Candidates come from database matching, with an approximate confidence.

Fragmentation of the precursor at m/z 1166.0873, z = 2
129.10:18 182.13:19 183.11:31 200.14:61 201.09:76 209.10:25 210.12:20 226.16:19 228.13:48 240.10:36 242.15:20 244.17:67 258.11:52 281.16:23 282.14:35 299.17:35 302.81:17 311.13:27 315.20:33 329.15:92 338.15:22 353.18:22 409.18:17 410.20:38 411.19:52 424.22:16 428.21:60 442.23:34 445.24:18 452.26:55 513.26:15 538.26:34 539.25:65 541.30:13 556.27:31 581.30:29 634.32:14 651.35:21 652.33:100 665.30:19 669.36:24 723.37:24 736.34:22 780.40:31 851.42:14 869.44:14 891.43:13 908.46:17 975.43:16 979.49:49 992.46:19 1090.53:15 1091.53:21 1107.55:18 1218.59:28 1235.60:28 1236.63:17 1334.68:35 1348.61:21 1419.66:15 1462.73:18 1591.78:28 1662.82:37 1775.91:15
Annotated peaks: y1-H2O = 129.10, a2 = 200.14, internal AE = 201.09, internal HA = 209.10, b2-H2O = 210.12, y2-H2O = 226.16, b2 = 228.13, internal EQ-H2O = 240.10, internal QL = 242.15, y2 = 244.17, internal EQ = 258.11, b3-H2O = 281.16, b3-NH3 = 282.14, b3 = 299.17, internal AEQ-H2O = 311.13, y3 = 315.20, internal AEQ = 329.15, internal AEH = 338.15, internal AEHA = 409.18, b4-H2O = 410.20, b4-NH3 = 411.19, b4 = 428.21, internal AEQL = 442.23, y4 = 452.26, b5-H2O = 538.26, b5-NH3 = 539.25, b5 = 556.27, y5 = 581.30, b6-H2O = 651.35, y6 = 652.33, b6 = 669.36, b7-NH3 = 723.37, y7 = 780.40, b8-H2O = 851.42, b8 = 869.44, y8-NH3 = 891.43, y8 = 908.46, y9 = 979.49, y10-NH3 = 1090.53, y10 = 1107.55, y11-NH3 = 1218.59, y11 = 1235.60, y12 = 1334.68, y13 = 1462.73, y14 = 1591.78, y15 = 1662.82, y16 = 1775.91
Interpretation: QVAEQLAEQVQQAQQAEHAPK [99%]
Chemical formula: C98H159N31O35
Calculated mass: 2330.1615 Da
Precursor error: -0.6 ppm
Matched intensity: 84%
Cleavages seen: 18 of 20
Order not fixed by the main ion series: Q1-V2, P20-K21

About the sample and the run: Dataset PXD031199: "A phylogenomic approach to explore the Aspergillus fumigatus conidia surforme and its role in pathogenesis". Recorded for this sample: material: conidial surface peptides (trypsin shaving); medium: potato dextrose agar. The peptides come from proteins digested with trypsin. The spectra were recorded on Q Exactive HF.